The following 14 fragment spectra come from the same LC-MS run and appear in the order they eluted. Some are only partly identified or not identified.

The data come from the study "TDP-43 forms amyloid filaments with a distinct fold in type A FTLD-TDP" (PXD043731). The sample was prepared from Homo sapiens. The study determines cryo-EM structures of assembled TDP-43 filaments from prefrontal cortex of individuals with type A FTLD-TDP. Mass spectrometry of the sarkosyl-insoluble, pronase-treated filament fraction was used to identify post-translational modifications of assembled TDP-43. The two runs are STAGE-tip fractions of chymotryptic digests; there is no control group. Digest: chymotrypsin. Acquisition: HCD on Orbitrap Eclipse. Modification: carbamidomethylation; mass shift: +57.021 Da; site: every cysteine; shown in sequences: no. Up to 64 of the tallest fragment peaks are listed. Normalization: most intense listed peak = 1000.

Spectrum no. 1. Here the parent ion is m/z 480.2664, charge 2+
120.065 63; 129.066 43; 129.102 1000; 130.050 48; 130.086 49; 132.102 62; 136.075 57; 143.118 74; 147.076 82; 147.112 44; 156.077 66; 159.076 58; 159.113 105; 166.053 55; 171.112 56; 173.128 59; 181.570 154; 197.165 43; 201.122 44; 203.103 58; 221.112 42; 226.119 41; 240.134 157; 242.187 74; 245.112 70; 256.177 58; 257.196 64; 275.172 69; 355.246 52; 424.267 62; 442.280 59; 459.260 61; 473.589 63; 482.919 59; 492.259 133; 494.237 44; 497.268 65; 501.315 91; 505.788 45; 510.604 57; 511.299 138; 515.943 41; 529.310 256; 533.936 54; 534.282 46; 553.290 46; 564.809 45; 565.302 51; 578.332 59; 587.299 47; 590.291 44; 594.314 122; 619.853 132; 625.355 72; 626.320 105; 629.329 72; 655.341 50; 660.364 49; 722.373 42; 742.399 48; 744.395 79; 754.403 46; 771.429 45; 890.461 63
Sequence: no confident match
Observed mass: 958.518 Da

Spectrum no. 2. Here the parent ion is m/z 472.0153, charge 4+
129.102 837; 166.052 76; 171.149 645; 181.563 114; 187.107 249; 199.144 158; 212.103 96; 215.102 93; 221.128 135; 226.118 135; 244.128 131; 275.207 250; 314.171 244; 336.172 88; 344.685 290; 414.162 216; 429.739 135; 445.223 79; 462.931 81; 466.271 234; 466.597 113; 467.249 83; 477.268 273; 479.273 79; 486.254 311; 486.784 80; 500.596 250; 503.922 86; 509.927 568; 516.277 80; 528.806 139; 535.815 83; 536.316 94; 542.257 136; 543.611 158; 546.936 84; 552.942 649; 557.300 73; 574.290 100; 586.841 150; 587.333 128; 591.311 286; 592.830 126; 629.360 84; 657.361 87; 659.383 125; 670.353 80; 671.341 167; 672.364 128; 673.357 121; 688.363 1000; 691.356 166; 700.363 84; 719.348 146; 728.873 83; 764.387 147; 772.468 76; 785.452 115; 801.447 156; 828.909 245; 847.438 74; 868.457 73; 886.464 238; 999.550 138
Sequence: no confident match
Observed mass: 1884.032 Da

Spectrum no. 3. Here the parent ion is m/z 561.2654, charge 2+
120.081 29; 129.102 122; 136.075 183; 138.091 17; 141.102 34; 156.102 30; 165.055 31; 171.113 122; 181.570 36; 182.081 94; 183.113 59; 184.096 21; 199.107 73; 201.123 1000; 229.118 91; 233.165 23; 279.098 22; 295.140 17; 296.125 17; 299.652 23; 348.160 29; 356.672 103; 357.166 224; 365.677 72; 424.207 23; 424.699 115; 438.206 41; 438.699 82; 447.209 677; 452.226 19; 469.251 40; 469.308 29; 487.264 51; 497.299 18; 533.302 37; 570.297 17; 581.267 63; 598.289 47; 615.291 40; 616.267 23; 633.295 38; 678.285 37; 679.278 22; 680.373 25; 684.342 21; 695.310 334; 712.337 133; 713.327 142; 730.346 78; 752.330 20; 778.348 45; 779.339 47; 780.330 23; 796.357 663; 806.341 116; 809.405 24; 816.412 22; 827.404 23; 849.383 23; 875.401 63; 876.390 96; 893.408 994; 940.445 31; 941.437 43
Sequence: DLPTNRENY
How sure: strong
Chemical formula: C47H72N14O18
Mass error: +1.2 ppm
Observed mass: 1120.516 Da
Identified fragments:
immonium Y	136.075
int PT-CO	171.113
y1	182.081
int PT	199.107
a2	201.123
b2	229.118
y2-NH3	279.098
y2	296.125
y5²⁺	348.160
y7-H2O²⁺	438.206
y7-NH3²⁺	438.699
y7²⁺	447.209
int PTNR	469.251
y4	581.267
int PTNRE	598.289
y5-NH3	678.285
y5	695.310
int PTNREN	712.337
y6-H2O	778.348
y6-NH3	779.339
y6	796.357
y7-H2O	875.401
y7-NH3	876.390
y7	893.408
b8	940.445

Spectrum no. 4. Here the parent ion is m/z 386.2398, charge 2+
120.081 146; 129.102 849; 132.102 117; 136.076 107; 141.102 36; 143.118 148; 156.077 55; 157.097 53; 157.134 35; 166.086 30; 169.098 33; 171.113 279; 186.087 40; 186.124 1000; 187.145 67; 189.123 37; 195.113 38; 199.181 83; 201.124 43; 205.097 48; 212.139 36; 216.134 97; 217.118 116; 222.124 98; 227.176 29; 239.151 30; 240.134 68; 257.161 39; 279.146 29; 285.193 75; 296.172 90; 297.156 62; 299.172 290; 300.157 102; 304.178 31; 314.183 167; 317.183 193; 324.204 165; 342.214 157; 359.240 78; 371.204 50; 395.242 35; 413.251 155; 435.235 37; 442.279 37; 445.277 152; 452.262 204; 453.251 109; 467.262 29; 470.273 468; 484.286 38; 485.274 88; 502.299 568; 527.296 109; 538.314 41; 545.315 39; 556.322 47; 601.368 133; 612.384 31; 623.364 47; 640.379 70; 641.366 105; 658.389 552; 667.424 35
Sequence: IGVGKQGL
How sure: very strong
Chemical formula: C34H62N10O10
Mass error: +0.0 ppm
Observed mass: 770.465 Da
Identified fragments:
y1	132.102
a2	143.118
b2	171.113
y2	189.123
int VGK	285.193
y3-H2O	299.172
y3-NH3	300.157
int GKQ	314.183
y3	317.183
int GVGK	342.214
int GKQG	371.204
int VGKQ	413.251
y4	445.277
y5-NH3	485.274
y5	502.299
y6	601.368
a7	612.384
b7	640.379
y7-NH3	641.366
y7	658.389

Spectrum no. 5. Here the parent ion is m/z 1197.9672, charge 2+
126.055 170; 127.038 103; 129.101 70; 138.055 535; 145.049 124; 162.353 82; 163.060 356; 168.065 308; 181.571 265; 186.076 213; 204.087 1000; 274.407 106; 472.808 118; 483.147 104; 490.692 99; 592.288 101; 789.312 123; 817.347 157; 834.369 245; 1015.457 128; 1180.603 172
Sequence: none found
Observed mass: 2393.920 Da

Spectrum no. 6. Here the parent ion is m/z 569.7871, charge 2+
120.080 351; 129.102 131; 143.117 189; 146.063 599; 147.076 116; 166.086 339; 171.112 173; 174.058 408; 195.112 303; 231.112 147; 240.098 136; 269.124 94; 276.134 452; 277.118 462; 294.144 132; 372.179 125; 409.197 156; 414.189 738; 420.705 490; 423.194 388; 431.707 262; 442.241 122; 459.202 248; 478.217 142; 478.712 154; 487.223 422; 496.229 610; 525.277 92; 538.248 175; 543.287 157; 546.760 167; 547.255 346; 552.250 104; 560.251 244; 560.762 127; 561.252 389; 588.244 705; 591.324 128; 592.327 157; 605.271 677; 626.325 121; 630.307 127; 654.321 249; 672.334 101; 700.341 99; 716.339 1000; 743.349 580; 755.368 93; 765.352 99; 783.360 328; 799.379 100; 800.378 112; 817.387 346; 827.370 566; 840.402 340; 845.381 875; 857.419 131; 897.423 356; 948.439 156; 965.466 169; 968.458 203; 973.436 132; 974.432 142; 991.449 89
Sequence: no reliable match
Observed mass: 1137.560 Da

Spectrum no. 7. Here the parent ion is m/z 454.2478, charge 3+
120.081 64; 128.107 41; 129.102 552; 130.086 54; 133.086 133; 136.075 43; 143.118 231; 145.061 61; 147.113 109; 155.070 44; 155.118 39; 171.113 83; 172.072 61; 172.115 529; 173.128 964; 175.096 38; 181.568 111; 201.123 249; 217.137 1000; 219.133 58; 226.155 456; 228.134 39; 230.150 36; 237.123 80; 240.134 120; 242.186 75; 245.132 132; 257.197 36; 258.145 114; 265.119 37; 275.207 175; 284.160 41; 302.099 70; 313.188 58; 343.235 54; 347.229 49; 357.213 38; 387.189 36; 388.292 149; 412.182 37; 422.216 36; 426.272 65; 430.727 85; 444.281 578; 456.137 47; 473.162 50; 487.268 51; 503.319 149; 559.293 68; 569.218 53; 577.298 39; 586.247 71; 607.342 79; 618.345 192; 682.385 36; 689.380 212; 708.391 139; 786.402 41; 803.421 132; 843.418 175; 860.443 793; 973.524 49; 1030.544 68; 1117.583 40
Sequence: unassigned
Observed mass: 1359.722 Da

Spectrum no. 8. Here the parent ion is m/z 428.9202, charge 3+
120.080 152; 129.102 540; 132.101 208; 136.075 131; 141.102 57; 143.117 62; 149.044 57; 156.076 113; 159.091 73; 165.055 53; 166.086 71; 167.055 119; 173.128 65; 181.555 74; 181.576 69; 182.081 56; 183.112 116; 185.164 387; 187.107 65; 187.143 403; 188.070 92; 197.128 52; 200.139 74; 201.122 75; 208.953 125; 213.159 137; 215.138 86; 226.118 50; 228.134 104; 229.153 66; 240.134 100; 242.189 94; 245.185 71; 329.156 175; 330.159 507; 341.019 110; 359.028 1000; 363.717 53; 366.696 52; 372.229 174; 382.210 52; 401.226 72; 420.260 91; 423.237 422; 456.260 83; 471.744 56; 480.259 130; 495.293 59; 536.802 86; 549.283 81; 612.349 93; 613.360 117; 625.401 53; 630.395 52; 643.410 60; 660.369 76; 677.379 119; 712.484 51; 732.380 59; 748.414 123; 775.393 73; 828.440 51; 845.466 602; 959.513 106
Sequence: LVLNPAKRCTL
How sure: very strong
Chemical formula: C56H101N17O15S
Mass error: +0.3 ppm
Observed mass: 1283.739 Da
Identified fragments:
y1	132.101
a2	185.164
b2	213.159
y2-H2O	215.138
y7²⁺	423.237
y8-NH3²⁺	471.744
y8²⁺	480.259
y9²⁺	536.802
y4	549.283
y5	677.379
y6	748.414
y7-NH3	828.440
y7	845.466
y8	959.513

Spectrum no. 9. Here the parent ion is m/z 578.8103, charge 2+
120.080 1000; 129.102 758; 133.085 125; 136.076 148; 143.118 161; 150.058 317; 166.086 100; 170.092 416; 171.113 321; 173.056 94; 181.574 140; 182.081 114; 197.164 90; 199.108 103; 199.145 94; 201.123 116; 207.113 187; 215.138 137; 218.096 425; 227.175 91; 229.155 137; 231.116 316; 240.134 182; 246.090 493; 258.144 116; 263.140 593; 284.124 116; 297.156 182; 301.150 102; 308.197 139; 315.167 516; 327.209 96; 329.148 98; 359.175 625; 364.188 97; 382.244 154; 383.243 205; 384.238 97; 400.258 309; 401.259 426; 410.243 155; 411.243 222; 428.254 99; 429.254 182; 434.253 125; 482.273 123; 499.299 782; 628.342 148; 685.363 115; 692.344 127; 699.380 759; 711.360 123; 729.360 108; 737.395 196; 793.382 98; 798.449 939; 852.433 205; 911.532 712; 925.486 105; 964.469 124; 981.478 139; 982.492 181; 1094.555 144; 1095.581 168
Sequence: NMLVAEPRNL
How sure: very strong
Chemical formula: C49H85N15O15S
Mass error: -0.8 ppm
Observed mass: 1155.606 Da
Identified fragments:
a2	218.096
b2	246.090
b3	359.175
y3-H2O	384.238
y4-NH3	482.273
y4	499.299
y5	628.342
y6	699.380
y7	798.449
y8	911.532

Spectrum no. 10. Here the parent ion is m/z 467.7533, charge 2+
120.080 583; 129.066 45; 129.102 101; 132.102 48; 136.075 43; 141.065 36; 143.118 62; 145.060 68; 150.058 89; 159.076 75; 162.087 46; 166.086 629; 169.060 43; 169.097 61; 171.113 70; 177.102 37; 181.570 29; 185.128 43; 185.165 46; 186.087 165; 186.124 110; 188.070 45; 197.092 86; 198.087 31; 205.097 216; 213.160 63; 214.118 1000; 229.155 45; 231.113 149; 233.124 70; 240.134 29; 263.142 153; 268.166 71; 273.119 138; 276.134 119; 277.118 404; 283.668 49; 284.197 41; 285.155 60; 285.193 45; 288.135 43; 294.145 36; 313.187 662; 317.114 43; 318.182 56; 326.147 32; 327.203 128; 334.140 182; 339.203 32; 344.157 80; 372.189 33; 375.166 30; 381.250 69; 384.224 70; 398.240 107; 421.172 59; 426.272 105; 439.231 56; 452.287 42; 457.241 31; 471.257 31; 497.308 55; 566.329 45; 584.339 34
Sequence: VNVIASGQF
How sure: very strong
Chemical formula: C42H67N11O13
Mass error: +0.1 ppm
Observed mass: 933.492 Da
Identified fragments:
immonium F	120.080
int AS-H2O	141.065
int SG	145.060
int AS	159.076
y1	166.086
int IA	185.128
int VI-CO	185.165
int GQ	186.087
a2	186.124
b2-NH3	197.092
int VI	213.160
b2	214.118
int SGQ	273.119
y2-H2O	276.134
y2-NH3	277.118
int VIA	284.197
a3	285.193
y2	294.145
b3	313.187
int NVI	327.203
y3-NH3	334.140
int ASGQ	344.157
int NVIA	398.240
y4-NH3	421.172
b4	426.272
b5	497.308
b6-H2O	566.329
b6	584.339

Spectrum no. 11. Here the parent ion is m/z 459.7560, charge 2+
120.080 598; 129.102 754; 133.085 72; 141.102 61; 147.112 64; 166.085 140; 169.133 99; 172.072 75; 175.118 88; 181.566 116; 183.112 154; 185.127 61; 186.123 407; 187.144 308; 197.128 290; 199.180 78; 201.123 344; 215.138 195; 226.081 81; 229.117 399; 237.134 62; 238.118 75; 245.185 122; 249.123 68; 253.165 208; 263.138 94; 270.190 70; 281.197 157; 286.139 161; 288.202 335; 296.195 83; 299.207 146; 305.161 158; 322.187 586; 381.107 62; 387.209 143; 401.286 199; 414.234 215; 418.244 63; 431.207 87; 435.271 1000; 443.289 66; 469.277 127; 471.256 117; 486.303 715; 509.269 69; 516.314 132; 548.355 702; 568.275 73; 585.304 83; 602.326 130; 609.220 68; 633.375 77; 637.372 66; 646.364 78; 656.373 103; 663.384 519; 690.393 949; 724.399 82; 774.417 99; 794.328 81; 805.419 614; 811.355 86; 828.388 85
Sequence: LDGFPRTL
How sure: strong
Chemical formula: C42H67N11O12
Mass error: +0.4 ppm
Observed mass: 917.497 Da
Identified fragments:
immonium F	120.080
a2	201.123
y2-H2O	215.138
b2	229.117
b3	286.139
y4-NH3	469.277
y4	486.303
y5	633.375
y6	690.393
y7	805.419

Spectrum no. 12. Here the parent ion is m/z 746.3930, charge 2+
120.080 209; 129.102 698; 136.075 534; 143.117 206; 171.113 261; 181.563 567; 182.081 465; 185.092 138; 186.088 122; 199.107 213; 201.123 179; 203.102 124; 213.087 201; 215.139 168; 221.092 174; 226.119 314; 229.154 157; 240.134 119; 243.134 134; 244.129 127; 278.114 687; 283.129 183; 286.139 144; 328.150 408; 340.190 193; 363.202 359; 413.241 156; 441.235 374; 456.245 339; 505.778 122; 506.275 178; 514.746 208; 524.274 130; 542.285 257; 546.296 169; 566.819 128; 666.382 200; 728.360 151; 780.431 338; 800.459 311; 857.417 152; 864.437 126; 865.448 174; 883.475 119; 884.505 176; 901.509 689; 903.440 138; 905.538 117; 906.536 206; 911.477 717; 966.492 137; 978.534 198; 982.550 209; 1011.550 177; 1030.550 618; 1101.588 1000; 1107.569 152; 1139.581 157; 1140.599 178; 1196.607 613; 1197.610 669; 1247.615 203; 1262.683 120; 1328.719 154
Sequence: YGGLAETAQRAELL
How sure: very strong
Chemical formula: C65H106N18O22
Mass error: -1.0 ppm
Observed mass: 1490.771 Da
Identified fragments:
immonium Y	136.075
b2	221.092
b3	278.114
b10²⁺	524.274
y10-H2O²⁺	542.285
y7	800.459
y8	901.509
y9	1030.550
y10	1101.588
b12	1247.615
y13	1328.719

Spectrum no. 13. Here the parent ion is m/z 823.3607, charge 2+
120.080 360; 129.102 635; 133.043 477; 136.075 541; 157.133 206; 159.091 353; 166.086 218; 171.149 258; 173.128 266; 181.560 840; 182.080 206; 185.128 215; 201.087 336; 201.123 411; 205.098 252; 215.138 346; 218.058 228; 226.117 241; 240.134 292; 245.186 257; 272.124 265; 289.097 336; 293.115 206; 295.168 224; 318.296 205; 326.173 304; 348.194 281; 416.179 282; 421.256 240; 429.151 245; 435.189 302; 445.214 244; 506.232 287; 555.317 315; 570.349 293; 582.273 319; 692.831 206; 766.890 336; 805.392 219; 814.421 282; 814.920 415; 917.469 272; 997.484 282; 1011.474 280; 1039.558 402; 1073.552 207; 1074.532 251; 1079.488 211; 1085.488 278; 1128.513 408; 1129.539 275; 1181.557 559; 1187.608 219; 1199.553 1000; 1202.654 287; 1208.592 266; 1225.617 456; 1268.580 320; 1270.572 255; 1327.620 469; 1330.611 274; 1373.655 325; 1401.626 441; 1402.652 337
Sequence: ASCGAACCTHPLDLL
How sure: strong
Chemical formula: C66H108N20O23S3
Mass error: +0.6 ppm
Observed mass: 1644.707 Da
Identified fragments:
immonium C(cam)	133.043
y2	245.186
b5-H2O	429.151
y5	570.349
y9	1128.513
y10	1199.553
y12	1327.620

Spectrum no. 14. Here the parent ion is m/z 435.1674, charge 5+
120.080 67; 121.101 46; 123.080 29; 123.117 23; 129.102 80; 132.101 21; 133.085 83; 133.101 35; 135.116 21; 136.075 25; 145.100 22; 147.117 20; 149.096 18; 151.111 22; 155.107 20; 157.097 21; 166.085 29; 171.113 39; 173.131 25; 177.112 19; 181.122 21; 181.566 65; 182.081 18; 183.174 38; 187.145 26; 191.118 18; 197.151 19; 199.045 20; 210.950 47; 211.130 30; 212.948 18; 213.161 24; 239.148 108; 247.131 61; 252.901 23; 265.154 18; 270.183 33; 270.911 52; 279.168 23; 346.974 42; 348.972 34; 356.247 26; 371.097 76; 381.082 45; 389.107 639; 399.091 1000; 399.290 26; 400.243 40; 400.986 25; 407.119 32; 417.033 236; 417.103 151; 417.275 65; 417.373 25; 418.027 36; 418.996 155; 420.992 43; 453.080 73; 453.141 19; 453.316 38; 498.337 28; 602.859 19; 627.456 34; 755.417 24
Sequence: no reliable match
Observed mass: 2170.801 Da